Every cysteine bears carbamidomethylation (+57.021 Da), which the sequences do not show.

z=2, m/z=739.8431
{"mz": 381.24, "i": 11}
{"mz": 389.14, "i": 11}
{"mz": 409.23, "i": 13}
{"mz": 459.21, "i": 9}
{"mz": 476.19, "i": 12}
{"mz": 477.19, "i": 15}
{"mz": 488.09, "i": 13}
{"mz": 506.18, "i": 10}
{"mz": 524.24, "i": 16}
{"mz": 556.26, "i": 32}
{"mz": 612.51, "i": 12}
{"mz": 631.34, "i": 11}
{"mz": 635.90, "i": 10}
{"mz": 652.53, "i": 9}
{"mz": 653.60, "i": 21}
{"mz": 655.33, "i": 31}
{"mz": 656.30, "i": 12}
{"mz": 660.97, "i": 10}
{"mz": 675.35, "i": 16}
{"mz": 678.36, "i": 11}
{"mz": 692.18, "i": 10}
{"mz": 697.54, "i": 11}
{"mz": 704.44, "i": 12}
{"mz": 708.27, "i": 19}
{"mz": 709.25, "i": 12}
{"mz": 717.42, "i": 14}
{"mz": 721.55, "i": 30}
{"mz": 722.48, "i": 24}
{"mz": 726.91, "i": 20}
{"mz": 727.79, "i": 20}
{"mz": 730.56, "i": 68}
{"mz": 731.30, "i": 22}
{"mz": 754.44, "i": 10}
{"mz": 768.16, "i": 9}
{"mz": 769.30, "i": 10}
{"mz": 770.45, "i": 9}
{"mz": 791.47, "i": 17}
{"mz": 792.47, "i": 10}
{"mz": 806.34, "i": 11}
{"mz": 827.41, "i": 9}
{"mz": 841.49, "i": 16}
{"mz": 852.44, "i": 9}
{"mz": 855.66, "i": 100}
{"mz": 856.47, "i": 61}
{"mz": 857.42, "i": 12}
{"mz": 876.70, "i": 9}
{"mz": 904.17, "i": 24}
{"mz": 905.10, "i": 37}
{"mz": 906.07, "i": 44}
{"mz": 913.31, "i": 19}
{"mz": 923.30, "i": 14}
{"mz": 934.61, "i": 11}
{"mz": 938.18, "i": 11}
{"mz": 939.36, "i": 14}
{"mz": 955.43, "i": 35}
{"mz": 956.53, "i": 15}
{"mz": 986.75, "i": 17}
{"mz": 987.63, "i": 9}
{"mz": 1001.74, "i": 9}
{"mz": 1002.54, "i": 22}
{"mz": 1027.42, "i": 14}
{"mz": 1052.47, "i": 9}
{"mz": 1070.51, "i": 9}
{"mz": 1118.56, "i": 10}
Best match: GTDSYNSVVFDFK
Estimated confidence: 0.99
Other contenders: none close
Chemical formula: C67H95N15O23; Error: -0.6 ppm; Matched intensity: 28%; Bonds covered: 8 of 12; Protein: Lipoxygenase (KP509_04G084600, A0A8T2V200); Protein positions: 68-80; Precursor neutral mass: 1477.672 Da; Order not fixed by the main ion series: G1-T2, D3-S4, D11-K13
Matched peaks: 409.23 y3 | 556.26 y4 | 655.33 y5 | 754.44 y6 | 841.49 y7 | 955.43 y8 | 1118.56 y9 | 660.97 y11++ | 524.24 b5 | 1070.51 b10 | 506.18 b5-H2O | 708.27 b7-NH3 | 806.34 b8-H2O | 1052.47 b10-H2O | 730.56 parent-H2O++ | 656.30 y5 13C | 956.53 y8 13C

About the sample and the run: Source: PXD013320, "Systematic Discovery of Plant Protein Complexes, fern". Biological source: Ceratopteris richardii. The sample: run type: fraction series; material: frond extract; extract: native extract, size exclusion chromatography. Protease: trypsin. What were the spectra measured on? Orbitrap Fusion. Fragments were measured at unit resolution, so match them within 0.5 m/z.